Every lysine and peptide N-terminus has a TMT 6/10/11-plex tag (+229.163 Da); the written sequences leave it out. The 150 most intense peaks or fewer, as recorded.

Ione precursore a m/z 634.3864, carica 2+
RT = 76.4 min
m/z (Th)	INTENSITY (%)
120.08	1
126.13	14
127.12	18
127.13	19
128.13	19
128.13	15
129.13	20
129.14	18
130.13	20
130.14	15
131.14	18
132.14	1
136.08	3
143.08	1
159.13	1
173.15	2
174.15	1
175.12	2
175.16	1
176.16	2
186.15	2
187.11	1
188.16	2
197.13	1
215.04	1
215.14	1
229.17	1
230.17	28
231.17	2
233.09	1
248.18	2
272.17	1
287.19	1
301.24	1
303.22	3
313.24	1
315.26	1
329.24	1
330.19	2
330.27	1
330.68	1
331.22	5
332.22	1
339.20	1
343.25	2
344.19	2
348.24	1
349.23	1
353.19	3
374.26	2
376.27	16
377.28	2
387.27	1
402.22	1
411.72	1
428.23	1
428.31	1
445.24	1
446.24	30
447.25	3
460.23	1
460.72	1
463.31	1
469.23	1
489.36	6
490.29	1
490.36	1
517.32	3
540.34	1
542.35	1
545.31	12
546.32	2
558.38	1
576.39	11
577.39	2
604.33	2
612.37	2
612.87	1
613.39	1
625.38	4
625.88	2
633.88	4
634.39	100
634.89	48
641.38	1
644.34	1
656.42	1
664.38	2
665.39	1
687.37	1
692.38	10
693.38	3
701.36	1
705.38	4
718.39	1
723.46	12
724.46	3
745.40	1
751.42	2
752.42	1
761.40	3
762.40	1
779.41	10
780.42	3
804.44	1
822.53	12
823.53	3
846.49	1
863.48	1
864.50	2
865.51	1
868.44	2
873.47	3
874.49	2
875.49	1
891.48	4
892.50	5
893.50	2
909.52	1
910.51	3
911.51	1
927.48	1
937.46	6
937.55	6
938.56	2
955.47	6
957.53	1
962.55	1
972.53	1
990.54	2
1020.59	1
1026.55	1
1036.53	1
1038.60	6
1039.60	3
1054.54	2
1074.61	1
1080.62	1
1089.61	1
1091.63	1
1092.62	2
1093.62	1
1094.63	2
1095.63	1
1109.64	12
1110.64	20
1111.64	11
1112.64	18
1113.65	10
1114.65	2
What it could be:
- TDVFSLK: near certain
Modifications: only the fixed ones | Formula: C53[13C]8H100N10[15N]2O16 | Theoretical neutral mass: 1266.7589 Da | Measured neutral mass: 1266.758 Da
Peak labels:
immonium F	120.08
reporter	126.13
reporter	127.12
reporter	127.13
reporter	128.13
reporter	128.13
reporter	129.13
reporter	129.14
reporter	130.13
reporter	130.14
reporter	131.14
reporter+i	132.14
intact tag	230.17
intact tag+i	231.17
a1	303.22
b1	331.22
b1+i	332.22
y1	376.27
y1+i	377.28
b2-H2O	428.23
b2	446.24
b2+i	447.25
y2	489.36
y2+i	490.36
a3	517.32
b3	545.31
b3+i	546.32
y3-H2O	558.38
y3	576.39
y3+i	577.39
prec-H2O²⁺	625.38
prec-H2O²⁺+i	625.88
prec²⁺	634.39
prec²⁺+i	634.89
a4	664.38
a4+i	665.39
b4	692.38
b4+i	693.38
y4	723.46
y4+i	724.46
a5	751.42
a5+i	752.42
b5-H2O	761.40
b5-H2O+i	762.40
b5	779.41
b5+i	780.42
y5	822.53
y5+i	823.53
a6	864.50
a6+i	865.51
b6-H2O	874.49
b6-H2O+i	875.49
b6	892.50
b6+i	893.50
y6	937.55
y6+i	938.56

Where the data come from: Taxonomy: Drosophila melanogaster. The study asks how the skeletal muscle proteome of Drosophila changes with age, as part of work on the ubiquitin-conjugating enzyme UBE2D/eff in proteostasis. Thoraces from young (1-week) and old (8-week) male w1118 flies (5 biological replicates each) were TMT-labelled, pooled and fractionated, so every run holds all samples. Recorded for this sample: run type: fraction series; strain: w1118; material: thorax (skeletal muscle), male; mixed conditions: age 1 week and 8 weeks; fraction: 2. For digestion, trypsin was used. Instrument and fragmentation method: Orbitrap Fusion, HCD.